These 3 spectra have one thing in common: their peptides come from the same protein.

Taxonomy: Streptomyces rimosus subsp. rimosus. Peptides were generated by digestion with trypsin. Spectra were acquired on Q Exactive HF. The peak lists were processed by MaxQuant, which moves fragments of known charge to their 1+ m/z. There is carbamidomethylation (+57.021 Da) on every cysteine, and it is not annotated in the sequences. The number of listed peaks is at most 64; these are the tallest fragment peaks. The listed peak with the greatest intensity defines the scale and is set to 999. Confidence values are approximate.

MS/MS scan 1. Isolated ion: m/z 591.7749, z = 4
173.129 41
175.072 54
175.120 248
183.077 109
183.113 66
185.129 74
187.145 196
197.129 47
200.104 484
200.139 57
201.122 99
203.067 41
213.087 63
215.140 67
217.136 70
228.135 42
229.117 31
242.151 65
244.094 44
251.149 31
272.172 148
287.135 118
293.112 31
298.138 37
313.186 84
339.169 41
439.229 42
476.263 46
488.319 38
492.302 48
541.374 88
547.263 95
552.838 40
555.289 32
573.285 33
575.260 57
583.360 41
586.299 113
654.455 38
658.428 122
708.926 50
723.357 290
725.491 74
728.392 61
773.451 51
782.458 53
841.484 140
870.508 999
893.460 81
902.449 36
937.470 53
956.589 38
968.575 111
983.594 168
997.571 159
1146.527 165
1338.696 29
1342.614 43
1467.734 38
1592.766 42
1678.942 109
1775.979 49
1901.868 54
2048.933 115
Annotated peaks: 723.36 y5, 175.12 y1, 2048.93 y17, 586.30 y4, 893.46 y7, 175.07 a2, 1901.87 y16, 1342.61 y11, 1592.77 y13, 439.23 y3, 203.07 b2, 298.14 b3-H2O
Proposed peptide: DSLFGDHHIYGNDGIHFYTR
Estimated confidence: very strong, 99%

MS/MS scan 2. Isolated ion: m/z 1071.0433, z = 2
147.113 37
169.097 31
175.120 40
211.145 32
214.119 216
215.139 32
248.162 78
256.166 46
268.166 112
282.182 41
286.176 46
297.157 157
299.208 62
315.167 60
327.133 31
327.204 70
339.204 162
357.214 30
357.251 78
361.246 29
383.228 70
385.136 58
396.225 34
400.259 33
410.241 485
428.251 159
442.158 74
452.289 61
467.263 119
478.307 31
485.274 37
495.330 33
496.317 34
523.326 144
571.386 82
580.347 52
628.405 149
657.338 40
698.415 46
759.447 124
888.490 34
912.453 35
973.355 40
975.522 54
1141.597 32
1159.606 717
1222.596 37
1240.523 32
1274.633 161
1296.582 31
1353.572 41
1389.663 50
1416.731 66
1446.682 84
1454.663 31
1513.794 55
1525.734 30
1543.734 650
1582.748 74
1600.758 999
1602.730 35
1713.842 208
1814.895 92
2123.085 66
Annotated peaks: 1600.76 y16, 1159.61 y11, 1543.73 y15, 410.24 b5-H2O, 214.12 b3, 1713.84 y17, 1274.63 y12, 428.25 b5, 628.41 y6, 523.33 b6-H2O, 759.45 y7, 268.17 int. IGP, 1814.90 y18, 1446.68 y14, 571.39 y5, 248.16 y2, 1582.75 y16-H2O, 327.20 b4, 299.21 a4, 385.14 int. PGDD, 975.52 y9, 580.35 b7-H2O, 1389.66 y13, 286.18 int. ALT, 256.17 int. AAL, 147.11 y1, 888.49 y8, 400.26 a5, 1141.60 y11-H2O, 215.14 int. LT, 211.15 int. PL, 327.13 int. GPGD, 357.21 int. AALT, 1525.73 y15-H2O, 361.25 y3
Proposed peptide: AAALTIGPGDDPSSEMGPLITK
Estimated confidence: very strong, 99%

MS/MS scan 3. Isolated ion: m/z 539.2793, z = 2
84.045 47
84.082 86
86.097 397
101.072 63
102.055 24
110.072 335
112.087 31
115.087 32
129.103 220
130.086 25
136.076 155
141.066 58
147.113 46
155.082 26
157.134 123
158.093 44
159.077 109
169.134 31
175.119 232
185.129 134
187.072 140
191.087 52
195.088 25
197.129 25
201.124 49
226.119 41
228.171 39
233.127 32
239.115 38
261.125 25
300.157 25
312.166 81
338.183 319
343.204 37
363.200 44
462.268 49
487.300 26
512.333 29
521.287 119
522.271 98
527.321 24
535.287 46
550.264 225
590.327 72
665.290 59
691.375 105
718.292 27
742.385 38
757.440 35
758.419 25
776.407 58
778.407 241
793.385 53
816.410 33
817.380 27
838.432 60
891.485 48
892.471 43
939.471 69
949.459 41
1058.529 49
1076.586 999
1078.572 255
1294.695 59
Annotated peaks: 86.10 imm(L/I), 778.41 y7, 175.12 y1, 187.07 b2, 159.08 a2, 691.38 y6, 590.33 y5, 101.07 imm(Q), 462.27 y4, 891.49 y8, 84.05 imm(E-H2O), 363.20 y3, 158.09 y1-NH3, 112.09 imm(R-NH3), 300.16 b3, 102.06 imm(E)
Proposed peptide: GELSTQVSTR
Estimated confidence: very strong, 99%

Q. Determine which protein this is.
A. methylmalonate-semialdehyde dehydrogenase (CoA acylating) (mmsA2, A0ABY3Z6H3).

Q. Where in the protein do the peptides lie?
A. GELSTQVSTR (121-130), AAALTIGPGDDPSSEMGPLITK (305-326), DSLFGDHHIYGNDGIHFYTR (454-473).

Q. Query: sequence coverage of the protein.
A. Of the 497 residues in the protein, the peptides cover 52, or 10%.